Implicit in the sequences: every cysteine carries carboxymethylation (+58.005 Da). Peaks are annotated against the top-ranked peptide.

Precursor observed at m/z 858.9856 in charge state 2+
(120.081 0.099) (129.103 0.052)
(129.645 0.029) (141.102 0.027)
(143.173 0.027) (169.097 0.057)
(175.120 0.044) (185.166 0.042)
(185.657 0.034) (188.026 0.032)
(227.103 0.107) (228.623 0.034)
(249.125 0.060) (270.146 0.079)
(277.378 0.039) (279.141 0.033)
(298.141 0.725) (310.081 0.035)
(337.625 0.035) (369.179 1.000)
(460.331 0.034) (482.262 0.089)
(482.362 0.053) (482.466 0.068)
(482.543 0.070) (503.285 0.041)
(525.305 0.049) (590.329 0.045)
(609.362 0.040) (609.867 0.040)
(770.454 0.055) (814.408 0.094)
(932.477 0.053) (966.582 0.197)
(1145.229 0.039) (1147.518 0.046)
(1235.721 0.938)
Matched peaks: 141.102 (int(PA-28)); 169.097 (int(PA)); 175.120 (y1); 227.103 (b2); 270.146 (a3); 298.141 (b3); 369.179 (b4); 482.262 (b5); 525.305 (y10-18^2); 609.362 (y12-18^2); 609.867 (y12-18^2 iso1); 770.454 (y7); 966.582 (y9); 1235.721 (y12)
Sequence: [+27.9949]-TPAAIPATPVAVSQPIR 40%
Precursor neutral mass: 1715.957 Da

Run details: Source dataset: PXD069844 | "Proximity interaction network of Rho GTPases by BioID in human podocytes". In terms of species, the sample is from Homo sapiens. Enzyme: trypsin. The instrument in this experiment was Orbitrap Fusion.